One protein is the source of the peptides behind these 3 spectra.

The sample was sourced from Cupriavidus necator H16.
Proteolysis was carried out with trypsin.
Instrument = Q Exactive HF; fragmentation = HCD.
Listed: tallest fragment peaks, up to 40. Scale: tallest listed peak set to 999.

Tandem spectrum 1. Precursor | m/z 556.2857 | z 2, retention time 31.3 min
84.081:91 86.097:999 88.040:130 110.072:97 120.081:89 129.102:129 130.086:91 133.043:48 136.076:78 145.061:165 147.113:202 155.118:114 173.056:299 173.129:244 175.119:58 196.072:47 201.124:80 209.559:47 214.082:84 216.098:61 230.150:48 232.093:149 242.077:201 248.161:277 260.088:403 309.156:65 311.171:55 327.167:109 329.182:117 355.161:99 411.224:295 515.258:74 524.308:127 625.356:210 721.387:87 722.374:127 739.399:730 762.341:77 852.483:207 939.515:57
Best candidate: DGSINTLYTK
Conf.: 0.99
Not ruled out: none
Marked peaks:
84.081,imm. K-NH3
86.097,imm. L/I
88.040,a1
129.102,y1-H2O
130.086,y1-NH3
136.076,imm. Y
145.061,a2
147.113,y1
173.056,b2
173.129,SI-CO internal
201.124,SI internal
216.098,NT internal
230.150,y2-H2O
232.093,a3
242.077,b3-H2O
248.161,y2
260.088,b3
311.171,INT-H2O internal
329.182,INT internal
355.161,b4-H2O
411.224,y3
524.308,y4
625.356,y5
721.387,y6-H2O
722.374,y6-NH3
739.399,y6
852.483,y7
939.515,y8

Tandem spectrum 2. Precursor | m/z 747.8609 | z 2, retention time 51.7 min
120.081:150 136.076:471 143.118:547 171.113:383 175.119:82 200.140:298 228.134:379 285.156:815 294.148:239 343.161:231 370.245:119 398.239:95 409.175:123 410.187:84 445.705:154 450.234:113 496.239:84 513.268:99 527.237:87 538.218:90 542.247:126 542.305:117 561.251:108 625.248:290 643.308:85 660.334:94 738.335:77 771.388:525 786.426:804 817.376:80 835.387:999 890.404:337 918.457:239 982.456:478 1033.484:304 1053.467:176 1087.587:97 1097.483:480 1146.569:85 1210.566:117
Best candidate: GLNLDFPLSEDM[Oxidation]K
Conf.: 0.99
Not ruled out: none
Marked peaks:
120.081,imm. F
143.118,a2
171.113,b2
200.140,LN-CO internal
228.134,LN internal
285.156,b3
294.148,y2
343.161,NLD internal
370.245,a4
398.239,b4
409.175,y3
496.239,b5-NH3
513.268,b5
538.218,y4
542.247,PLSED internal
561.251,y5-CH4SO
625.248,y5
643.308,b6-NH3
660.334,b6
738.335,y6
771.388,y7-CH4SO
817.376,y7-H2O
835.387,y7
918.457,y8-CH4SO
982.456,y8
1033.484,y9-CH4SO
1097.483,y9
1146.569,y10-CH4SO
1210.566,y10

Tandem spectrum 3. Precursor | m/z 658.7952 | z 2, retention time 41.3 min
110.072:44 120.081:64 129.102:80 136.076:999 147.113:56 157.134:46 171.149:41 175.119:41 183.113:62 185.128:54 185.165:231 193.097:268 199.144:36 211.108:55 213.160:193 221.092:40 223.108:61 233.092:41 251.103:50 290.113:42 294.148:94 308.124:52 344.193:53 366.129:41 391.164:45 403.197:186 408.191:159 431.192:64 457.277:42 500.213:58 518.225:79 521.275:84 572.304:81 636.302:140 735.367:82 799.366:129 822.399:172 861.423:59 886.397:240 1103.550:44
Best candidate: [Gln->pyro-Glu]-QVGYSYDINM[Oxidation]K
Conf.: 0.99
Not ruled out: none
Marked peaks:
129.102,y1-H2O
136.076,imm. Y
147.113,y1
183.113,a2
193.097,b2-H2O
211.108,b2
221.092,GY internal
251.103,b3-NH3
290.113,GYS-H2O internal
294.148,y2
308.124,GYS internal
344.193,y3-CH4SO
366.129,SYD internal
391.164,y3-NH3
403.197,a4
408.191,y3
431.192,b4
457.277,y4-CH4SO
500.213,b5-H2O
518.225,b5
521.275,y4
572.304,y5-CH4SO
636.302,y5
735.367,y6-CH4SO
799.366,y6
822.399,y7-CH4SO
886.397,y7

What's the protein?
ABC-type transporter, periplasmic component: PAAT family (H16_A0472, Q0KEE9).

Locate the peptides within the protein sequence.
QVGYSYDINMK (59-69), DGSINTLYTK (256-265), GLNLDFPLSEDMK (275-287).

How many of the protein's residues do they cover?
11% (34 of 299 residues).